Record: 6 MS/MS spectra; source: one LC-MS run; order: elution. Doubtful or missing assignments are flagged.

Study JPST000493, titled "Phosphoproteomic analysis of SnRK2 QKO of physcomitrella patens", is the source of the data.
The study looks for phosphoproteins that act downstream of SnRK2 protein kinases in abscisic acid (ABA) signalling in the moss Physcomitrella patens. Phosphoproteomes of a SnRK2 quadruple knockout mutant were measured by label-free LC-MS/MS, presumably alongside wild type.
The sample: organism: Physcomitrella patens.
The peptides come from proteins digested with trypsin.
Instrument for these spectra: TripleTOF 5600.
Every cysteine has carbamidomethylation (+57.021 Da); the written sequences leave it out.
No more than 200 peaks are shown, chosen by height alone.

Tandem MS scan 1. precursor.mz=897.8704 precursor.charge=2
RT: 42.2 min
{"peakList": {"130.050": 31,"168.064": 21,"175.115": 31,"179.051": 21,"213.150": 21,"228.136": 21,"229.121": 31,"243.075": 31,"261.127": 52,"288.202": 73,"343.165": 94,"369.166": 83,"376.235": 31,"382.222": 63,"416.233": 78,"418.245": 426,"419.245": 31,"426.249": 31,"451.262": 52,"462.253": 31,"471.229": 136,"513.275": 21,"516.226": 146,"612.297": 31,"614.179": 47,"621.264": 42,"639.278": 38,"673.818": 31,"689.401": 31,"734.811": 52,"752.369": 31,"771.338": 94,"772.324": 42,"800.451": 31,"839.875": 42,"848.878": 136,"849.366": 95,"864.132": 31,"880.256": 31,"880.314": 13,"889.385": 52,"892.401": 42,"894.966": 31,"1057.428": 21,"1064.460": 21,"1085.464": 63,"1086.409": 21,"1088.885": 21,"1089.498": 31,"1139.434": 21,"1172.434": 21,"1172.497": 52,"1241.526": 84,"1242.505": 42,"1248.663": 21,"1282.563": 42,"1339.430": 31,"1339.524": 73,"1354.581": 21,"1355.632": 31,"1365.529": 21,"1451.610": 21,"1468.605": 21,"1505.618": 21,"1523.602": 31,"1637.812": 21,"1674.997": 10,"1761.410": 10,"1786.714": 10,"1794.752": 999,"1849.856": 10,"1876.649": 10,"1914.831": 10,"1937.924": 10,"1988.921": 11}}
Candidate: DLNLS[Phospho]SGEQCCYIR 0.90
Intensity explained: 18%
Ion assignments:
229.121: b(2)
288.202: y(2)
343.165: b(3)
451.262: y(3)
612.297: b(6)-98
621.264: y(10)-98^2
771.338: y(5)
848.878: precursor-98^2
1085.464: y(8)
1172.497: y(9)
1241.526: y(10)-98
1354.581: y(11)-98

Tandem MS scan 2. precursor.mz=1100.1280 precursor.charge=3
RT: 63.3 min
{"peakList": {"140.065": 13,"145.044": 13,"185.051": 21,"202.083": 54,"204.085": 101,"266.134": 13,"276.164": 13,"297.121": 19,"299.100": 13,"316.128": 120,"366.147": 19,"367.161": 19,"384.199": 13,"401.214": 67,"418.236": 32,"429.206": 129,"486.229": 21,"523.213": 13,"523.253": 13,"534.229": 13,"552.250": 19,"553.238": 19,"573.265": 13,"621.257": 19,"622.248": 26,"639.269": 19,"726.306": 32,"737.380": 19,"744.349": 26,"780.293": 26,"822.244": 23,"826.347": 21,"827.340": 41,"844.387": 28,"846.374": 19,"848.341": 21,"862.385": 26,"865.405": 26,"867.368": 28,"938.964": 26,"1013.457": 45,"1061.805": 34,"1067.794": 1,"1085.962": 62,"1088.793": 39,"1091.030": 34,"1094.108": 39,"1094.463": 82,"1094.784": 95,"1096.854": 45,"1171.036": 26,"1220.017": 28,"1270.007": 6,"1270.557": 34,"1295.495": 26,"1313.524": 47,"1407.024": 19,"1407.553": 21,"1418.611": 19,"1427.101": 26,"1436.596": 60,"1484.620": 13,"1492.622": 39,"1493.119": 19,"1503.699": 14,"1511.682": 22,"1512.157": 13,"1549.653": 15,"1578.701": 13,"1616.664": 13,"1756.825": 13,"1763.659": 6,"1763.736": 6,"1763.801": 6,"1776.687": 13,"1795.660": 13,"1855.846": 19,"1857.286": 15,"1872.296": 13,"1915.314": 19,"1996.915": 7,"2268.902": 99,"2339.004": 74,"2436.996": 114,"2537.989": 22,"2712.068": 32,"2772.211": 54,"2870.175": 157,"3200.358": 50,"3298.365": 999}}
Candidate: SNNIGTSSTPAPYM[Oxidation]EGNS[Phospho]DDVSLNFEHYR 0.50 / SNNIGTSSTPAPYM[Oxidation]EGNSDDVS[Phospho]LNFEHYR 0.40
Too few site-determining ions to place the modification firmly.
Ion assignments for the first candidate:
202.083: b(2)
299.100: b(3)-17
316.128: b(3)
401.214: a(4)
429.206: b(4)
486.229: b(5)
844.387: b(9)-18
862.385: b(9)
865.405: y(6)
1013.457: b(11)-17
1085.962: y(18)-98^2
1094.108: precursor-18^3
1094.463: precursor-17^3
1427.101: y(25)-17^2
1549.653: b(15)-17
1763.736: y(15)-98
2268.902: y(18)
2339.004: y(20)-98
2436.996: y(20)
2537.989: y(21)
2712.068: y(23)
2772.211: y(25)-98
2870.175: y(25)
3298.365: precursor

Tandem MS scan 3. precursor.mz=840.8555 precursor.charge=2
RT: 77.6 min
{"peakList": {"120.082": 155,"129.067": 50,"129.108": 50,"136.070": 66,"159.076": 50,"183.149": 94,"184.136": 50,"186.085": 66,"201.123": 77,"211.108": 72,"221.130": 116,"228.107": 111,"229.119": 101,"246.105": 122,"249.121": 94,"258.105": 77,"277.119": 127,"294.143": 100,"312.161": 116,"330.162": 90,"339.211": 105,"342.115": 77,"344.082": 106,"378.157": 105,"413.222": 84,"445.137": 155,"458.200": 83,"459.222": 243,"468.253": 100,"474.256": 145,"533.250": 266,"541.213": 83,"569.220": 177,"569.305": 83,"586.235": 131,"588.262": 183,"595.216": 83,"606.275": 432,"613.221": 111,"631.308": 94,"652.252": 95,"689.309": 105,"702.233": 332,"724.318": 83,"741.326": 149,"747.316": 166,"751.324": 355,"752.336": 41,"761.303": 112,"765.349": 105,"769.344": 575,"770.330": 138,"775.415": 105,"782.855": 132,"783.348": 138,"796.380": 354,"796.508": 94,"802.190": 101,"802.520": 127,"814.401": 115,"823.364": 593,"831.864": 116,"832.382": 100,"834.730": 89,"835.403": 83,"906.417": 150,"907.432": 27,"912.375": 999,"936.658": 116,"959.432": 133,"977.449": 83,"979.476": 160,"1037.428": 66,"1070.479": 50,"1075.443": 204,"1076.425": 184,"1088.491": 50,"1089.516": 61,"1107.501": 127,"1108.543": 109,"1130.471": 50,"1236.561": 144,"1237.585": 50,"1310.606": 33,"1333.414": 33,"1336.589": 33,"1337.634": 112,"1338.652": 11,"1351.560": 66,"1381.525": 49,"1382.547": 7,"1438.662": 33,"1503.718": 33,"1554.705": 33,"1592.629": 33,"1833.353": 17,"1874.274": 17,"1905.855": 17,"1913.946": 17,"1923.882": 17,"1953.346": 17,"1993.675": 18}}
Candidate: EVTFEYPIQETSS[Phospho]A 0.55 / EVTFEYPIQETS[Phospho]SA 0.40
Too few site-determining ions to place the modification firmly.
Ion assignments for the first candidate:
120.082: F immonium
159.076: y(2)-98
201.123: a(2)
211.108: b(2)-18
229.119: b(2)
246.105: y(3)-98
277.119: FE internal
312.161: b(3)-18
330.162: b(3)
344.082: y(3)
445.137: y(4)
459.222: b(4)-18
588.262: b(5)-18
606.275: b(5)
702.233: y(6)
751.324: b(6)-18
769.344: b(6)
814.401: y(8)-98
831.864: precursor-18^2
912.375: y(8)
977.449: y(9)-98
979.476: b(8)
1075.443: y(9)
1089.516: b(9)-18
1236.561: b(10)
1337.634: b(11)
1351.560: y(11)

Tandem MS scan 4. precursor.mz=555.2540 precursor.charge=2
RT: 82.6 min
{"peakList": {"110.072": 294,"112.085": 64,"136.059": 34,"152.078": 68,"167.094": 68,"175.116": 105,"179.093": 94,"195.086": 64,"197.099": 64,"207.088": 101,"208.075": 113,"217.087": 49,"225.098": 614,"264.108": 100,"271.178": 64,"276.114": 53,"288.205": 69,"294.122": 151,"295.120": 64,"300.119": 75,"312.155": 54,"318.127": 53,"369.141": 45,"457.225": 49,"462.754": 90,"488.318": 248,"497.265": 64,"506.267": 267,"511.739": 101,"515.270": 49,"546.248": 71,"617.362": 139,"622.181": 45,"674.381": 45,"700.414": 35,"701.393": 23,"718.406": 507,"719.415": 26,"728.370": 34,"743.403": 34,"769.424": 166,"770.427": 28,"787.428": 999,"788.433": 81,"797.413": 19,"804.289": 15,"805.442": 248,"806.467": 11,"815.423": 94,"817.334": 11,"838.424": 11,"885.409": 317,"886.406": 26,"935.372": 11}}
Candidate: SHS[Phospho]TESLLR 0.99
Intensity explained: 73%
Ion assignments:
110.072: H immonium
112.085: R-17 immonium
175.116: y(1)
197.099: a(2)
207.088: b(2)-18
225.098: b(2)
271.178: y(2)-17
288.205: y(2)
294.122: b(3)-98
300.119: TES-18 internal
318.127: TES internal
462.754: y(8)-98^2
488.318: y(4)
506.267: precursor-98^2
511.739: y(8)^2
546.248: precursor-18^2
617.362: y(5)
622.181: b(5)
701.393: y(6)-17
718.406: y(6)
719.415: y(6)+i
787.428: y(7)-98
788.433: y(7)-98+i
804.289: b(7)-18
885.409: y(7)
886.406: y(7)+i
935.372: b(8)

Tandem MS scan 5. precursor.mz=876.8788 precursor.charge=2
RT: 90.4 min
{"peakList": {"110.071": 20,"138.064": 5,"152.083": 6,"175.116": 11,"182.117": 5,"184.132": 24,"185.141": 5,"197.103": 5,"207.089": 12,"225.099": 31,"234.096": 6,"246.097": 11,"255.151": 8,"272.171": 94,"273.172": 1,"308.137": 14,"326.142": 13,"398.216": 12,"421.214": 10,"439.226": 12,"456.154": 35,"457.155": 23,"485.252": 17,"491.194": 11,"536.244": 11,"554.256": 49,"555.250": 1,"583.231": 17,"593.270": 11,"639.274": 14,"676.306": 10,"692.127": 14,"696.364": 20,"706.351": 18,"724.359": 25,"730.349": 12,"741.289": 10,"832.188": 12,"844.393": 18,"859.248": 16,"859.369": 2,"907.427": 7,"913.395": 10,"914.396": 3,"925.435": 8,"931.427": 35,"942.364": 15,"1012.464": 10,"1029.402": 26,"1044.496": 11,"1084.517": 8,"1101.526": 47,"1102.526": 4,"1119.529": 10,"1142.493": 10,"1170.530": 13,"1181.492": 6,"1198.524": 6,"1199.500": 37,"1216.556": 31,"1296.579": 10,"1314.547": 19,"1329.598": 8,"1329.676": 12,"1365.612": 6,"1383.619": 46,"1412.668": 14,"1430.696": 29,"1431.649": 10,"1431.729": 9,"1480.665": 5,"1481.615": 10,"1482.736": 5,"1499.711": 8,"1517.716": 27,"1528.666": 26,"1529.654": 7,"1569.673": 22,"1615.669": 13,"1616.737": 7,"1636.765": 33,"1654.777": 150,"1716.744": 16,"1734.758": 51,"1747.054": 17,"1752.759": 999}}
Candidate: HSTLDGLSNSSASGS[Phospho]PR 0.95
Intensity explained: 75%
Ion assignments:
110.071: H immonium
175.116: y(1)
197.103: a(2)
207.089: b(2)-18
225.099: b(2)
272.171: y(2)
273.172: y(2)+i
308.137: b(3)-18
326.142: b(3)
398.216: y(4)-98
421.214: b(4)-18
439.226: b(4)
485.252: y(5)-98
536.244: b(5)-18
554.256: b(5)
583.231: y(5)
593.270: b(6)-18
696.364: a(7)
706.351: b(7)-18
724.359: b(7)
730.349: y(8)-98
741.289: y(7)
844.393: y(9)-98
907.427: b(9)-18
925.435: b(9)
931.427: y(10)-98
942.364: y(9)
1012.464: b(10)
1029.402: y(10)
1044.496: y(11)-98
1101.526: y(12)-98
1102.526: y(12)-98+i
1142.493: y(11)
1170.530: b(12)
1181.492: y(12)-18
1199.500: y(12)
1216.556: y(13)-98
1296.579: b(14)-18
1314.547: y(13)
1383.619: b(15)-98
1430.696: y(15)-98
1480.665: b(16)-98
1481.615: b(15)
1517.716: y(16)-98
1528.666: y(15)
1615.669: y(16)
1752.759: precursor

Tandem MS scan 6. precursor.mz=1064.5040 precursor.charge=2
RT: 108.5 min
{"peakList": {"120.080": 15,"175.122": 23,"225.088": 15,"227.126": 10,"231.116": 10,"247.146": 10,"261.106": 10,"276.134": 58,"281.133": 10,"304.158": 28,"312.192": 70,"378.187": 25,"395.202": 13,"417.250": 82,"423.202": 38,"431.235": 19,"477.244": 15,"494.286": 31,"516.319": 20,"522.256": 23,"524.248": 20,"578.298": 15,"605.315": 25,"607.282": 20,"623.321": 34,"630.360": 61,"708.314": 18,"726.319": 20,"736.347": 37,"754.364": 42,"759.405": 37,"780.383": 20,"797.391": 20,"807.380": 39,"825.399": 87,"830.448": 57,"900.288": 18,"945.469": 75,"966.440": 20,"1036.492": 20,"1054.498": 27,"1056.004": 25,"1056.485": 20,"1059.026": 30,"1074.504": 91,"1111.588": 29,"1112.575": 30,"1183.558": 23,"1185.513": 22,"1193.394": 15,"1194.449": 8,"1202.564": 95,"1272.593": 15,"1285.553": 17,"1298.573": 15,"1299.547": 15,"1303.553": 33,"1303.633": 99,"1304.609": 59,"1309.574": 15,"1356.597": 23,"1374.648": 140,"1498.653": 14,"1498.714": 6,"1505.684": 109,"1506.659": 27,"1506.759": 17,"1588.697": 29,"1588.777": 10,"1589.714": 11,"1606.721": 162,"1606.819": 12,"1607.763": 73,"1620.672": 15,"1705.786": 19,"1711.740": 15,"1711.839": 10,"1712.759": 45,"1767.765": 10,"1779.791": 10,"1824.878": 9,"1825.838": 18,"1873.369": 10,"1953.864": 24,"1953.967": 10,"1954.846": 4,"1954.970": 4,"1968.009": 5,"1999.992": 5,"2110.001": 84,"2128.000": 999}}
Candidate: GFAFVTMATQEDAENVIER 0.99
Intensity explained: 71%
Ion assignments:
120.080: F immonium
175.122: y(1)
247.146: FV internal
276.134: b(3)
304.158: y(2)
417.250: y(3)
423.202: b(4)
516.319: y(4)
605.315: b(6)-18
623.321: b(6)
630.360: y(5)
736.347: b(7)-18
754.364: b(7)
759.405: y(6)
807.380: b(8)-18
825.399: b(8)
830.448: y(7)
945.469: y(8)
1036.492: b(10)-18
1054.498: b(10)
1056.004: precursor-17^2
1056.485: y(9)-18
1074.504: y(9)
1183.558: b(11)
1202.564: y(10)
1298.573: b(12)
1303.633: y(11)
1374.648: y(12)
1498.653: b(14)
1505.684: y(13)
1588.697: y(14)-18
1606.721: y(14)
1705.786: y(15)
1711.740: b(16)
1824.878: b(17)
1953.864: b(18)
2128.000: precursor